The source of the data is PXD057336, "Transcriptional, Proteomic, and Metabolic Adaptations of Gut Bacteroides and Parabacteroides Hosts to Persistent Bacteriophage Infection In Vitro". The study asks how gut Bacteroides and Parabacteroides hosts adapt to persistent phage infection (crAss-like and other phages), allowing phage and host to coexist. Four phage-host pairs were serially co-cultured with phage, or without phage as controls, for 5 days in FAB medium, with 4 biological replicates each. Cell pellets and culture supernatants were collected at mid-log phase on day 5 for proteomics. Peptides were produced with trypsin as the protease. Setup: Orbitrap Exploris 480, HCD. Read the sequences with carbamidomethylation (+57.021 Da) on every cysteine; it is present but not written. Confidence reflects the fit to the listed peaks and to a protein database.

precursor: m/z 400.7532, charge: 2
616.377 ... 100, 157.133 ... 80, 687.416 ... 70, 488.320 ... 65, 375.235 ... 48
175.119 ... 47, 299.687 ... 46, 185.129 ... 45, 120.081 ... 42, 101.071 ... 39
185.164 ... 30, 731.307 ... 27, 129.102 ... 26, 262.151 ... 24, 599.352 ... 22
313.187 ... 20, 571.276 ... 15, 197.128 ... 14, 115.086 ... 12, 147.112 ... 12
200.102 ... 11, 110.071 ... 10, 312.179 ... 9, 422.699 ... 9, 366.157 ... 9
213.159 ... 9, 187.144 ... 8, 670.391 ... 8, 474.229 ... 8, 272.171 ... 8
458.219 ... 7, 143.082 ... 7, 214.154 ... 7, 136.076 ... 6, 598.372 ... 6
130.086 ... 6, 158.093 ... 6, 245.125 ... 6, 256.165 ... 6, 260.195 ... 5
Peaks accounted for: 175.119 is y1 +R, 262.151 is y2 +S, 375.235 is y3 +L, 488.320 is y4 +I, 616.377 is y5 +Q, 687.416 is y6 +A, 185.129 is b2 +LA, 313.187 is b3 +Q, 158.093 is y1-NH3, 245.125 is y2-NH3, 598.372 is y5-H2O, 599.352 is y5-NH3, 299.687 is y5-H2O^2+, 670.391 is y6-NH3, 157.133 is a2, 200.102 is int(AQ), 101.071 is immonium Q
Sequence: LAQILSR
Probability correct: 99%
Modified residues: none
Elemental formula: C35H65N11O10
Calculated monoisotopic mass: 799.4916 Da
Mass error: +0.3 ppm
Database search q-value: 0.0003
Precursor neutral mass: 799.492 Da
Order not fixed by the main ion series: none